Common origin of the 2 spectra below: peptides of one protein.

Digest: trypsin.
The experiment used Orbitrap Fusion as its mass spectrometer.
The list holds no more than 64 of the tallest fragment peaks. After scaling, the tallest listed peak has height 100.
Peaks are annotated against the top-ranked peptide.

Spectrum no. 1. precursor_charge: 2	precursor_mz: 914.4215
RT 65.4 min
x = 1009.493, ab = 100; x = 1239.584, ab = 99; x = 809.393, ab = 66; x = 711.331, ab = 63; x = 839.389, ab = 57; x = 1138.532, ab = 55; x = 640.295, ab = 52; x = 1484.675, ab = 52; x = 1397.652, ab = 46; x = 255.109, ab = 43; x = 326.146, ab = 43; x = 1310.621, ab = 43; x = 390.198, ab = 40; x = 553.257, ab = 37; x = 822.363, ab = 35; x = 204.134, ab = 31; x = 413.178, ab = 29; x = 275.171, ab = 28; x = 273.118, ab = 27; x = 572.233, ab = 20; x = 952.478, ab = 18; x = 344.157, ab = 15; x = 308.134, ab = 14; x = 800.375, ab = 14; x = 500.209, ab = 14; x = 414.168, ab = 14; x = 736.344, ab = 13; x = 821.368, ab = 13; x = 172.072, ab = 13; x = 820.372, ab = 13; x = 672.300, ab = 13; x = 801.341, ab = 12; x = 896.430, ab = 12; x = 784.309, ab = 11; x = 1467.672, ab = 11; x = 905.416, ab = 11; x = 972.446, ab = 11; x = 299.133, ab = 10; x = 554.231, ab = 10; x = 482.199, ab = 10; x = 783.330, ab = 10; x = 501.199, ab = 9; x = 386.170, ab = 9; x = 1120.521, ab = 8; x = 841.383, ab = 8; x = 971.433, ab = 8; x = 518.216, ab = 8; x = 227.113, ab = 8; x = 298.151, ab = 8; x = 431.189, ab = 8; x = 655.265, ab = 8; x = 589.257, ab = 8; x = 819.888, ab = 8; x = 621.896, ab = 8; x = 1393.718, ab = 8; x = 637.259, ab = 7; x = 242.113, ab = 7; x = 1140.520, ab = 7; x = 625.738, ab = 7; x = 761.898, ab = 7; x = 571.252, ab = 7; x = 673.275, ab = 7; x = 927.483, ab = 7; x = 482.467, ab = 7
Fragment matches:
ion	m/z
y2+	204.134
y3+	275.171
y4+	390.198
y5+	553.257
y6+	640.295
y7+	711.331
y8+	839.389
y9+	952.478
y10+	1009.493
y11+	1138.532
y12+	1239.584
y13+	1310.621
y14+	1397.652
y15+	1484.675
b2+	172.072
b3+	273.118
b4+	344.157
b5+	431.189
b6+	518.216
b7+	589.257
y8-NH3+	822.363
y11-H2O+	1120.521
y17-H2O++	819.888
y17-NH3++	820.372
b3-H2O+	255.109
b4-H2O+	326.146
b5-H2O+	413.178
b6-H2O+	500.209
b6-NH3+	501.199
b7-H2O+	571.252
b7-NH3+	572.233
b8-H2O+	672.300
b8-NH3+	673.275
b9-H2O+	801.341
b11-H2O+	971.433
parent-H2O++	905.416
Plausible peptides:
- GNTASSATEGIQASYDAGK, firm, 99%

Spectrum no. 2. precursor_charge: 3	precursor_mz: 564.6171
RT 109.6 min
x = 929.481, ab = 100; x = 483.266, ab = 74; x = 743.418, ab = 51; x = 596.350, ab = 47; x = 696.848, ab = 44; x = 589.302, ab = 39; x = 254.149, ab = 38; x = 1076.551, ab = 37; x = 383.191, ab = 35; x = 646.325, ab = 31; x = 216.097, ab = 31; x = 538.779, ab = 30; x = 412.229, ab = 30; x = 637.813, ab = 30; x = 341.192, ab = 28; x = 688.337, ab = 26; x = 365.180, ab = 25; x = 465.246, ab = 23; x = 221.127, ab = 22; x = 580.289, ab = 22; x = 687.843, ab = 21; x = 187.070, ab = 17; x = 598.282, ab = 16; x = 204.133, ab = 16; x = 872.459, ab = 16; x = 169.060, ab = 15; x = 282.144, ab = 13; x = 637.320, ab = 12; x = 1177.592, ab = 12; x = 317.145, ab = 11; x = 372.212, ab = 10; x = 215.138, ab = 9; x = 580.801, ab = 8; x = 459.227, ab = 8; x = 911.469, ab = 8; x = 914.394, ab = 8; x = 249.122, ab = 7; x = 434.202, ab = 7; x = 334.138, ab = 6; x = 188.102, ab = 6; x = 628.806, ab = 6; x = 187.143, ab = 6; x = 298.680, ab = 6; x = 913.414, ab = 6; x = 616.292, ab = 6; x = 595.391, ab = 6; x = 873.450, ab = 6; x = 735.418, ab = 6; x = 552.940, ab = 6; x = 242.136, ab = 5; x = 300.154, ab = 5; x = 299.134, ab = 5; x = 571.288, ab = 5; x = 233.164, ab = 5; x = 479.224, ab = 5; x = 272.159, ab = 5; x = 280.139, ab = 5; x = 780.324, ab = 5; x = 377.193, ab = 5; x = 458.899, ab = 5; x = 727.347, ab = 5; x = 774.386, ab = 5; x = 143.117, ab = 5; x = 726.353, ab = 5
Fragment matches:
ion	m/z
y2+	204.133
y3+	341.192
y4+	412.229
y5+	483.266
y5++	242.136
y6+	596.350
y6++	298.680
y7+	743.418
y7++	372.212
y8+	872.459
y9+	929.481
y9++	465.246
y10+	1076.551
y10++	538.779
y11+	1177.592
y11++	589.302
y12++	646.325
y13++	696.848
b2+	187.070
b3+	300.154
b6+	616.292
y9-H2O+	911.469
y12-H2O++	637.320
y12-NH3++	637.813
y13-H2O++	687.843
y13-NH3++	688.337
b2-H2O+	169.060
b3-H2O+	282.144
b4-H2O+	383.191
b6-H2O+	598.282
a3+	272.159
internal IT-CO	187.143
internal TN-CO	188.102
internal IT	215.138
internal TN	216.097
internal TF-CO	221.127
internal TF	249.122
internal AAH	280.139
internal TNT-H2O	299.134
internal TNT	317.145
internal FGE	334.138
Plausible peptides:
- EGITNTFGEFLAAHGK, firm, 99%

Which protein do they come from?
2,3-bisphosphoglycerate-independent phosphoglycerate mutase (gpmI, A0A3E2VEK9, Enterocloster citroniae).

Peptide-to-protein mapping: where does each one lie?
GNTASSATEGIQASYDAGK (210-228), EGITNTFGEFLAAHGK (309-324).

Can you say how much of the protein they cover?
35 of 513 residues covered (7%).